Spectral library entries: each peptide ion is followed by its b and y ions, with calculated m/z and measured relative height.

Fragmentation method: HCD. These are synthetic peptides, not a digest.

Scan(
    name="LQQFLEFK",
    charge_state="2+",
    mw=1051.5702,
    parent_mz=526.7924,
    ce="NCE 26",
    productMz=[147.1128, 242.1499, 294.1812, 370.2085, 406.2211, 423.2238, 470.2504, 517.2769, 536.3079, 630.3610, 683.3763, 759.4036, 811.4349, 939.4935],
    rel_int=[60, 689, 220, 80, 20, 110, 120, 40, 110, 20, 280, 20, 999, 110],
    ion=["y_1", "b_2", "y_2", "b_3", "y_6^2", "y_3", "y_7^2", "b_4", "y_4", "b_5", "y_5", "b_6", "y_6", "y_7"]
)

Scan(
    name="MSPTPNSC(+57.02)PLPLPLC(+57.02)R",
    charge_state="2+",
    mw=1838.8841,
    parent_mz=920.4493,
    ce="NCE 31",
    productMz=[175.1190, 219.0798, 335.1496, 417.1802, 545.2864, 563.2990, 658.3705, 663.8365, 712.3629, 755.4233, 762.8867, 811.4131, 854.9291, 868.5073, 875.3386, 965.5601, 1125.5907, 1212.6228, 1295.6123, 1326.6656, 1392.6650, 1423.7185, 1505.7490, 1524.7661, 1621.8188],
    rel_int=[70, 60, 40, 60, 509, 20, 20, 20, 839, 669, 90, 270, 70, 60, 30, 999, 230, 220, 40, 110, 80, 569, 60, 60, 20],
    ion=["y_1", "b_2", "y_2", "b_4", "y_4", "y_9^2", "y_5", "y_11^2", "y_12^2", "y_6", "y_13^2", "y_14^2", "y_15^2", "y_7", "b_8", "y_8", "y_9", "y_10", "b_12", "y_11", "b_13", "y_12", "b_14", "y_13", "y_14"]
)

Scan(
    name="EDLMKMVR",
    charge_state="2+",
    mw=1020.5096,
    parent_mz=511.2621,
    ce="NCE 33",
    productMz=[175.1190, 245.0768, 267.1650, 274.1874, 332.6853, 358.1609, 389.2273, 405.2278, 446.7408, 533.3228, 664.3633, 748.3368, 777.4474, 847.4052, 892.4743],
    rel_int=[360, 509, 70, 160, 130, 200, 360, 629, 240, 999, 799, 20, 250, 20, 90],
    ion=["y_1", "b_2", "y_4^2", "y_2", "y_5^2", "b_3", "y_6^2", "y_3", "y_7^2", "y_4", "y_5", "b_6", "y_6", "b_7", "y_7"]
)

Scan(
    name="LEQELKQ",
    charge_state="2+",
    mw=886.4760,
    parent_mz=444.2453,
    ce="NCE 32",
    productMz=[147.0764, 243.1339, 275.1714, 371.1925, 388.2554, 500.2351, 517.2980, 645.3566, 774.3992],
    rel_int=[599, 629, 999, 390, 400, 160, 280, 450, 450],
    ion=["y_1", "b_2", "y_2", "b_3", "y_3", "b_4", "y_4", "y_5", "y_6"]
)

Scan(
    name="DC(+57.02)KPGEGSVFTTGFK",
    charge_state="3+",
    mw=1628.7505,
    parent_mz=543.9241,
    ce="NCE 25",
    productMz=[147.1128, 276.0649, 277.1526, 294.1812, 344.1420, 350.6869, 351.2027, 372.6527, 400.2211, 404.1598, 416.1687, 452.2504, 465.7029, 539.2371, 553.2980, 558.2341, 613.8062, 677.8537, 687.2767, 700.3665, 744.2981, 757.8690, 799.4349, 831.3301, 886.4669, 930.3986, 943.4883],
    rel_int=[30, 120, 20, 20, 30, 160, 70, 30, 60, 20, 100, 110, 30, 10, 350, 20, 90, 280, 40, 999, 50, 30, 160, 240, 50, 110, 50],
    ion=["y_1", "b_2", "y_5^2", "y_2", "b_6^2", "y_6^2", "y_3", "b_7^2", "y_7^2", "b_3", "b_8^2", "y_4", "b_9^2", "b_10^2", "y_5", "b_5", "y_12^2", "y_13^2", "b_6", "y_6", "b_7", "y_14^2", "y_7", "b_8", "y_8", "b_9", "y_9"]
)

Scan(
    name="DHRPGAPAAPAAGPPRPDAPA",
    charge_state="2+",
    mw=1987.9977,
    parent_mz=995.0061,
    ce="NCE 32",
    productMz=[187.1077, 253.0931, 409.1942, 760.3975, 808.9238, 866.4373, 868.9632, 901.9559, 937.4926, 1116.5796, 1169.5811, 1355.7067],
    rel_int=[10, 20, 40, 30, 240, 250, 20, 50, 999, 20, 10, 20],
    ion=["y_2", "b_2", "b_3", "b_16^2", "b_17^2", "b_18^2", "y_19^2", "b_19^2", "y_20^2", "y_12", "b_13", "y_15"]
)

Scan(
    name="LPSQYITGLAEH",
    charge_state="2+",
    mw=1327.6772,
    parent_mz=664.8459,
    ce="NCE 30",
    productMz=[156.0768, 211.1441, 285.1194, 298.1761, 314.1585, 356.1565, 426.2347, 469.2405, 516.2615, 589.2980, 608.3038, 627.3097, 702.3821, 740.3937, 860.4512, 903.4570, 973.5353, 1031.5156, 1044.5724, 1118.5476, 1173.6150, 1215.6005],
    rel_int=[979, 310, 240, 100, 20, 350, 250, 110, 30, 280, 999, 689, 80, 440, 110, 509, 50, 120, 50, 450, 80, 100],
    ion=["y_1", "b_2", "y_2", "b_3", "y_6^2", "y_3", "b_4", "y_4", "y_9^2", "b_5", "y_11^2", "y_6", "b_6", "y_7", "b_8", "y_8", "b_9", "y_9", "b_10", "y_10", "b_11", "y_11"]
)

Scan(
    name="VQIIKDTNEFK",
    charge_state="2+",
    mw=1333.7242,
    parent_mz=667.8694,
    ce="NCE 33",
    productMz=[147.1128, 228.1343, 294.1812, 341.2183, 423.2238, 441.2218, 454.3024, 497.7638, 537.2667, 554.3058, 618.3351, 638.3144, 697.4243, 753.3414, 881.4363, 912.5149, 994.5204, 1041.5575, 1107.6045],
    rel_int=[130, 999, 230, 310, 20, 60, 30, 30, 40, 110, 90, 140, 30, 190, 300, 20, 280, 40, 260],
    ion=["y_1", "b_2", "y_2", "b_3", "y_3", "y_7^2", "b_4", "y_8^2", "y_4", "y_9^2", "y_10^2", "y_5", "b_6", "y_6", "y_7", "b_8", "y_8", "b_9", "y_9"]
)

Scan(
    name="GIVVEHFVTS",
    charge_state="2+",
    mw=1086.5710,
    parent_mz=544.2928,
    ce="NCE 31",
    productMz=[106.0499, 171.1128, 207.0975, 270.1812, 369.2496, 391.7134, 459.2400, 498.2922, 515.7820, 590.2933, 635.3511, 719.3359, 782.4196, 818.4043, 881.4880, 917.4727, 982.5356, 1030.5568],
    rel_int=[360, 649, 999, 380, 40, 20, 30, 30, 170, 160, 160, 170, 549, 310, 559, 420, 70, 20],
    ion=["y_1", "b_2", "y_2", "b_3", "b_4", "b_7^2", "y_8^2", "b_5", "y_9^2", "y_5", "b_6", "y_6", "b_7", "y_7", "b_8", "y_8", "b_9", "y_9"]
)

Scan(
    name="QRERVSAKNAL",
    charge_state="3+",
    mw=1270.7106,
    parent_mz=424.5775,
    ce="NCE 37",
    productMz=[132.1019, 203.1390, 285.1670, 285.6590, 378.7092, 414.2278, 478.2752, 535.2967, 570.8152, 827.4482],
    rel_int=[440, 170, 70, 180, 80, 370, 999, 729, 160, 160],
    ion=["y_1", "y_2", "b_2", "b_4^2", "b_6^2", "b_7^2", "b_8^2", "b_9^2", "b_10^2", "b_7"]
)

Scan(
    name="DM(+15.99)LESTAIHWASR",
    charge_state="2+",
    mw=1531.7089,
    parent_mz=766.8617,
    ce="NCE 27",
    productMz=[175.1190, 262.1510, 263.0696, 333.1881, 376.1537, 505.1963, 514.7672, 519.2674, 579.2885, 592.2283, 635.8306, 656.3263, 709.3483, 764.3131, 769.4104, 840.4475, 877.3972, 941.4952, 1014.4561, 1028.5272, 1157.5698, 1200.5354, 1270.6538],
    rel_int=[83, 166, 999, 375, 416, 333, 125, 541, 125, 42, 416, 958, 208, 125, 458, 416, 83, 375, 166, 916, 541, 83, 291],
    ion=["y_1", "y_2", "b_2", "y_3", "b_3", "b_4", "y_9^2", "y_4", "y_10^2", "b_5", "y_11^2", "y_5", "y_12^2", "b_7", "y_6", "y_7", "b_8", "y_8", "b_9", "y_9", "y_10", "b_10", "y_11"]
)

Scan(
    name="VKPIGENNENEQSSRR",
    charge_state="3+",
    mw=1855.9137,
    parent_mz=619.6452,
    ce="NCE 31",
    productMz=[175.1190, 228.1707, 617.2820, 681.8033, 710.3140, 766.8560, 815.3824],
    rel_int=[20, 50, 30, 20, 280, 100, 999],
    ion=["y_1", "b_2", "y_10^2", "y_11^2", "y_12^2", "y_13^2", "y_14^2"]
)

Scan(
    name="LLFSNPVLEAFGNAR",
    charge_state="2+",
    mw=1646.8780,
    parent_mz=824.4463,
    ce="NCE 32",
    productMz=[175.1190, 227.1754, 246.1561, 374.2438, 417.2205, 461.2758, 537.2905, 564.2889, 575.3188, 594.3120, 635.3260, 764.3686, 877.4526, 976.5211, 1073.5739, 1187.6167, 1274.6488, 1421.7172],
    rel_int=[30, 270, 20, 40, 90, 20, 90, 90, 20, 20, 190, 240, 270, 110, 999, 140, 210, 110],
    ion=["y_1", "b_2", "y_2", "b_3", "y_4", "b_4", "y_10^2", "y_5", "b_5", "y_11^2", "y_6", "y_7", "y_8", "y_9", "y_10", "y_11", "y_12", "y_13"]
)